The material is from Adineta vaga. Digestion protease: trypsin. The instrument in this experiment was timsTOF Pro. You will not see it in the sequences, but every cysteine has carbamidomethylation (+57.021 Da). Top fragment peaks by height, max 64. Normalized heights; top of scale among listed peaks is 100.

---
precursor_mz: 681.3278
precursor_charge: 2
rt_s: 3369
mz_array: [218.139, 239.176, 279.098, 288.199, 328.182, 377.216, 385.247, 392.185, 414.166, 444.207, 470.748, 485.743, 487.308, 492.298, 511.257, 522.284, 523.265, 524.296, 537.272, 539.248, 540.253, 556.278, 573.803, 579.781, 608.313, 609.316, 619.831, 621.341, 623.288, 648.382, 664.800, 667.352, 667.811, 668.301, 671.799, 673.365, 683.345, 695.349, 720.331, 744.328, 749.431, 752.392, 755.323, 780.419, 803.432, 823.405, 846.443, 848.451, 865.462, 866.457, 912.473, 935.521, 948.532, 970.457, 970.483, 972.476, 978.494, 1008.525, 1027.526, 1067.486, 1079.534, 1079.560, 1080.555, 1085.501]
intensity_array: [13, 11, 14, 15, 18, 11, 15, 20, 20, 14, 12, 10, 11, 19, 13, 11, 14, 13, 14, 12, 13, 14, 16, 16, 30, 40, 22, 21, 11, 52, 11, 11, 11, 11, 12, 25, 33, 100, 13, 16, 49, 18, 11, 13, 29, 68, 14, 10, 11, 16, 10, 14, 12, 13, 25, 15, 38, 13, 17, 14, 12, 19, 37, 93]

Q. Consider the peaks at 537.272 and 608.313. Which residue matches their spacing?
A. Peak-to-peak difference 71.041; matches alanine (A), residue mass 71.037.

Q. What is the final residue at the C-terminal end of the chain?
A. Arginine (R)

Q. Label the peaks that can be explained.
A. 695.35 -> y6, 1085.50 -> y9, 823.41 -> y7, 608.31 -> y5, 970.48 -> y8, 392.19 -> b3, 537.27 -> y4, 1067.49 -> y9-18, 511.26 -> a4, 539.25 -> b4, 485.74 -> y8^2

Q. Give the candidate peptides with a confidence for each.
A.
1. IYDFQSAFQSR - 0.99